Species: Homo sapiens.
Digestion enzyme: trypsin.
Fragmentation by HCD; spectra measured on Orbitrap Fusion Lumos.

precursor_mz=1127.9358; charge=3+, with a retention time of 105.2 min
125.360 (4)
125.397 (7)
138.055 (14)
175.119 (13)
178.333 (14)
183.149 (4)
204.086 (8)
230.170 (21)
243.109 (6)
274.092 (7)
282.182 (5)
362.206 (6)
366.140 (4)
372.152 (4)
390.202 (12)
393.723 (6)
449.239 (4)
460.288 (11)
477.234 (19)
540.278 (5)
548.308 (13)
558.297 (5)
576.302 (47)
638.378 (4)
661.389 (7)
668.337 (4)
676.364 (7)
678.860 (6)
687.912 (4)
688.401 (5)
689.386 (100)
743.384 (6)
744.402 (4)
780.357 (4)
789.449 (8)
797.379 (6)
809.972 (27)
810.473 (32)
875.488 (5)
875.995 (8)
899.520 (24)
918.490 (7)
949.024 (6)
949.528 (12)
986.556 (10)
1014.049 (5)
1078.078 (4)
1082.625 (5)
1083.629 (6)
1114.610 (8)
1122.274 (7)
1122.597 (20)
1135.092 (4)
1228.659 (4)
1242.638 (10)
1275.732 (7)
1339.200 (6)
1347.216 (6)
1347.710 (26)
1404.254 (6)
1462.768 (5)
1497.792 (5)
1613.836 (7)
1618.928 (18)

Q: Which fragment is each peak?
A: 175.119 y1, 460.288 y4, 676.364 y6, 789.449 y7, 918.490 y8, 1275.732 y9, 638.378 y9++, 687.912 y10++, 1618.928 y12, 809.972 y12++, 875.488 y13++, 949.024 y14++, 1347.216 y21++, 390.202 b1, 477.234 b2, 576.302 b3, 689.386 b4, 899.520 b6, 986.556 b7, 1114.610 b8, 1228.659 b9, 558.297 b3-H2O, 362.206 a1, 449.239 a2, 548.308 a3, 661.389 a4, 1122.274 prec-NH3+++, 243.109 internal QN, 372.152 internal NQE, 540.278 internal PLSQN, 668.337 internal PLSQNQ, 230.170 intact tag, 810.473 y12++ isotope, 875.995 y13++ isotope, 949.528 y14++ isotope

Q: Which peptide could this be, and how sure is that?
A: [+229.1629]-C[+57.0215]SVLPLSQNQEFMPFVK[+229.1629]ELSEALTR - firm

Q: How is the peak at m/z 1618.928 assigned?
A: m/z 1618.928 represents y12, namely the last 12 residues (PFVKELSEALTR), charge 1+.

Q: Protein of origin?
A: Glycine--tRNA ligase (GARS1, P41250), residues 616 to 640.

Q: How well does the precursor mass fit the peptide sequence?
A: Calc. m/z 1127.9365, error -0.7 ppm.

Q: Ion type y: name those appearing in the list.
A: y1, y4, y6, y7, y8, y9, y10, y12, y13, y14 and y21.